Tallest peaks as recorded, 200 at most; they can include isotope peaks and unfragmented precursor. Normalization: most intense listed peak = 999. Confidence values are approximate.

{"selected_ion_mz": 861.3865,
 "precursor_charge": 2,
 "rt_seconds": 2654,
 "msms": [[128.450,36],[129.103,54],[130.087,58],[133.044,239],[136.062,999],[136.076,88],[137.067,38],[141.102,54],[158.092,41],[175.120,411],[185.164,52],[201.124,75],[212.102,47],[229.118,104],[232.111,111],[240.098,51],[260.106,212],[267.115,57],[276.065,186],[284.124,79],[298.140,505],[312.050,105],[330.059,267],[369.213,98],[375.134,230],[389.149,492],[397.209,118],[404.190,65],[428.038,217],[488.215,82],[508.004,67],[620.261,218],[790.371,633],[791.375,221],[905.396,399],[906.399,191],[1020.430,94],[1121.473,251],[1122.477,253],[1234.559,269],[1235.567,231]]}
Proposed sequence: IDC(+57.02)VITDDGISENDR [99%]
Mods: carbamidomethylation on C3
Molecular formula: C68H112N20O30S
Monoisotopic mass: 1720.7574 Da
Precursor mass error: +0.6 ppm
Bonds covered: 10 of 14
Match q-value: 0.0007
From protein: Transcriptional regulator (glpR_4, A0A081M170)
Location: 230-244
Species: Klebsiella pneumoniae
Order not shown by the fragments: I1-D2, G9-I10, S11-E12, N13-D14
Peak annotations:
175.120 y1
404.190 y3
620.261 y5
790.371 y7
905.396 y8
1020.430 y9
1121.473 y10
1234.559 y11
229.118 b2
389.149 b3
488.215 b4
158.092 y1-NH3
201.124 a2
232.111 C(+57.02)V-CO internal
260.106 C(+57.02)V internal
276.065 DC(+57.02) internal
375.134 DC(+57.02)V internal
133.044 immonium C(cam)
791.375 y7 13C
906.399 y8 13C
1122.477 y10 13C
1235.567 y11 13C

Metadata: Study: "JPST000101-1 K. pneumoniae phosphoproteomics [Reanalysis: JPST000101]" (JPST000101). The sample material stems from Klebsiella pneumoniae. Sample details: extract: phosphopeptide enrichment. For digestion, trypsin was used. Which instrument? TripleTOF 5600.